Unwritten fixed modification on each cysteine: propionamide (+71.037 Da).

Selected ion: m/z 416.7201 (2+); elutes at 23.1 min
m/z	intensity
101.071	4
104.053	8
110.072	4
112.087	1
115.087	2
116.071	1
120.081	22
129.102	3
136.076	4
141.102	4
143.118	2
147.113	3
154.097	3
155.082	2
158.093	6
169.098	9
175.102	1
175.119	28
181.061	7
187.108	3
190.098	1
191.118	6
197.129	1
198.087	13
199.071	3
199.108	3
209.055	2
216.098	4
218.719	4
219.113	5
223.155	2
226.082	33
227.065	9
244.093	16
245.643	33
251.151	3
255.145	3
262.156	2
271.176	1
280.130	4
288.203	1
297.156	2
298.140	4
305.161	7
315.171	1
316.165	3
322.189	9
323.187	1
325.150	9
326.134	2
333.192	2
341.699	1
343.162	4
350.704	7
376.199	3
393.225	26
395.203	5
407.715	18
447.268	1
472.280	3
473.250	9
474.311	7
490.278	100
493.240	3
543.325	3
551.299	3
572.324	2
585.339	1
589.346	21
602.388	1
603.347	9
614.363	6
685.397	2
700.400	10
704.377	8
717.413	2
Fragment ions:
a1 101.07
imm R-NH3 112.09
imm F 120.08
internal-PA-CO 141.10
y1-NH3 158.09
internal-PA 169.10
y1 175.12
internal-AF-CO 191.12
internal-VP 197.13
a2 216.10
internal-AF 219.11
b2-H2O 226.08
b2-NH3 227.07
b2 244.09
y4²⁺ 245.64
y2-NH3 305.16
a3 315.17
internal-PAF 316.17
y2 322.19
b3-H2O 325.15
b3-NH3 326.13
b3 343.16
y3-NH3 376.20
y3 393.23
precursor-H2O²⁺ 407.72
y4-NH3 473.25
y4 490.28
b5-H2O 493.24
y5-NH3 572.32
y5 589.35
y6 704.38
First choice: QDVPAFR
Chance of being right: 99%
Competing matches: none
Modifications: none; Precursor error: +2.1 ppm; Share of listed intensity explained: 72%; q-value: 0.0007; Stretches of unproven order: none

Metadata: Enzyme: trypsin. Mass spectrometer used: Q Exactive.